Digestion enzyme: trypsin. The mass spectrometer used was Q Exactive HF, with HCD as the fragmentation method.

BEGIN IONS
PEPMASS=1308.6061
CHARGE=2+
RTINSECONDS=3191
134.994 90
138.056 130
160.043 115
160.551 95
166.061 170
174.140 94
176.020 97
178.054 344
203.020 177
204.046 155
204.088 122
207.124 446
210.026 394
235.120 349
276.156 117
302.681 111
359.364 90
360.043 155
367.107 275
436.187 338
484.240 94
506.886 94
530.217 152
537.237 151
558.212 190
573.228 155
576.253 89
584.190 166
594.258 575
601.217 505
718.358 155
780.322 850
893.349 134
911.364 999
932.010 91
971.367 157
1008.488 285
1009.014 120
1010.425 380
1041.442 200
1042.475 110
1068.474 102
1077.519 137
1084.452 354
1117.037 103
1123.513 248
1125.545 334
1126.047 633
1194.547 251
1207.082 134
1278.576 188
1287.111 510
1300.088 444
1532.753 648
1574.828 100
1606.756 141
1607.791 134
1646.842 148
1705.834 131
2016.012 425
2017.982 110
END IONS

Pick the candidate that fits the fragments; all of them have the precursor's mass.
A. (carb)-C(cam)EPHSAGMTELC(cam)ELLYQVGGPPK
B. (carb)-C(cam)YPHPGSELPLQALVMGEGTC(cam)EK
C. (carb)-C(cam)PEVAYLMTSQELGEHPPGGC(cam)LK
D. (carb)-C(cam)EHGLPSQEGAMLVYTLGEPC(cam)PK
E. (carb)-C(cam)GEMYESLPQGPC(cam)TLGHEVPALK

Answer: B ((carb)-C(cam)YPHPGSELPLQALVMGEGTC(cam)EK).

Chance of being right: 90%
Peak identities: 204.05 [b1]; 207.12 [int(PH-CO)]; 235.12 [int(PH)]; 276.16 [y2]; 367.11 [b2]; 436.19 [y3]; 484.24 [int(PGSEL)]; 537.24 [y4]; 573.23 [a4]; 576.25 [y5-H2O]; 594.26 [y5]; 601.22 [b4]; 718.36 [y13++]; 780.32 [y7]; 893.35 [y8-H2O]; 911.36 [y8]; 971.37 [b8]; 1008.49 [y19++]; 1010.43 [y9]; 1084.45 [b9]; 1117.04 [y21-NH3++]; 1123.51 [y10]; 1125.55 [y21++]; 1126.05 [y21++ 13C]; 1194.55 [y11]; 1207.08 [y22++]; 1300.09 [precursor-NH3++]; 1532.75 [y14]; 1606.76 [b14]; 1705.83 [b15]; 2016.01 [y19]